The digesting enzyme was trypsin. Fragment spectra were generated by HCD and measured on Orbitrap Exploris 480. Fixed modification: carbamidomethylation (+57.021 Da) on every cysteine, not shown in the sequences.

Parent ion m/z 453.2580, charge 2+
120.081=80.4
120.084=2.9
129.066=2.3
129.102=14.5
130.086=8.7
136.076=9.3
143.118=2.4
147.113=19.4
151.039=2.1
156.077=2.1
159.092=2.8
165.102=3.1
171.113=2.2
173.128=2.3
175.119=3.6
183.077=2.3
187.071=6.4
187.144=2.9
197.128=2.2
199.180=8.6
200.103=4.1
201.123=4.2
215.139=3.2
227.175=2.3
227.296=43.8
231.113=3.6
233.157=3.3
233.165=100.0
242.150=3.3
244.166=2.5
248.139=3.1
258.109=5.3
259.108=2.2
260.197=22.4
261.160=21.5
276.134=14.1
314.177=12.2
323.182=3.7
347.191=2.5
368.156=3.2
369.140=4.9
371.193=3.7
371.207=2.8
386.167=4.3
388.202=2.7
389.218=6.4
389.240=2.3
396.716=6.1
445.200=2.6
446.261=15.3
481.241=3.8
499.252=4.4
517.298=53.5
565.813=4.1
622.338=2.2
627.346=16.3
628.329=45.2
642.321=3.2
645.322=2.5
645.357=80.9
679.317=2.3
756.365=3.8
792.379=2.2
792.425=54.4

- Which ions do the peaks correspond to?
  y(1) 147.113
y(2) 260.197
y(3) 389.240
y(4) 446.261
y(5) 517.298
y(6) 645.357
y(6)(2+) 323.182
y(7) 792.425
y(7)(2+) 396.716
b(2) 261.160
b(3) 389.218
y(1)-H2O 129.102
y(1)-NH3 130.086
y(6)-H2O 627.346
y(6)-NH3 628.329
y(6)-H2O(2+) 314.177
y(7)-NH3(2+) 388.202
b(3)-H2O 371.207
a(2) 233.165
internal AG 129.066
internal GE 187.071
internal QA 200.103
internal FQ-CO 248.139
internal AGE 258.109
internal FQ 276.134
internal AGEL 371.193
internal QAGE 386.167
F immonium 120.081

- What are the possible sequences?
  - LFQAGELK | confident

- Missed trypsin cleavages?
  The peptide contains none.

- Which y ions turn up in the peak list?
  y1, y2, y3, y4, y5, y6 and y7.

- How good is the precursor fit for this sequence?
  The calculated value is m/z 453.2582, and the resulting error is -0.4 ppm.